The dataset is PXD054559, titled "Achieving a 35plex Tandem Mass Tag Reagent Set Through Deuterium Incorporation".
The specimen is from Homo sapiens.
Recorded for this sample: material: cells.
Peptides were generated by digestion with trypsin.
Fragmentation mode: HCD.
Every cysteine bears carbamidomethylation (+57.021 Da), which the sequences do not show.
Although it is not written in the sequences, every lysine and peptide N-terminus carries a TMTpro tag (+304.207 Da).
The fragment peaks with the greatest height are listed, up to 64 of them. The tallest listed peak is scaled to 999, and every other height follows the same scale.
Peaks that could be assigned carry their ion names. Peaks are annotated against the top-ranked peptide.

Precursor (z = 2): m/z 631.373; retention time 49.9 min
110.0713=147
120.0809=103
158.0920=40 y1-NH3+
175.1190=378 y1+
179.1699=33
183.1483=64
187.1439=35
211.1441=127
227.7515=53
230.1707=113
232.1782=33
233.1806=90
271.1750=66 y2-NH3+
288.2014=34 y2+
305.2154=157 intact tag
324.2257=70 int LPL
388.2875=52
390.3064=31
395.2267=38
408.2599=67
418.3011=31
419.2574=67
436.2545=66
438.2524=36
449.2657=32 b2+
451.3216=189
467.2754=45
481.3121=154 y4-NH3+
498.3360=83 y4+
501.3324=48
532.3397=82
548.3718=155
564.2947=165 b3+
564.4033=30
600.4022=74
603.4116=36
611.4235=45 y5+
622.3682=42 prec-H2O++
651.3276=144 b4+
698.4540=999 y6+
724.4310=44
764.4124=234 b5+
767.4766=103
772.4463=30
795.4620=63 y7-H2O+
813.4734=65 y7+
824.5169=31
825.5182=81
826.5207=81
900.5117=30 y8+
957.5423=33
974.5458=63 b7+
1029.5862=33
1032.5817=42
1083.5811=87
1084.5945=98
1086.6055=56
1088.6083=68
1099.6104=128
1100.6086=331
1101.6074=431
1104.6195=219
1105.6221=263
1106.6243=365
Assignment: GSN(+0.98)SLPLLR
Certainty: 99%
Modifications: deamidation on N3
Molecular formula: C49[13C]7H97N13[15N]2O17
Bond coverage: 7 of 8
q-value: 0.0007
Source protein: Transmembrane protein 33 (TMEM33, P57088)
Residues: 135-143
Organism: Homo sapiens
Residues the ladder does not order: P6-L7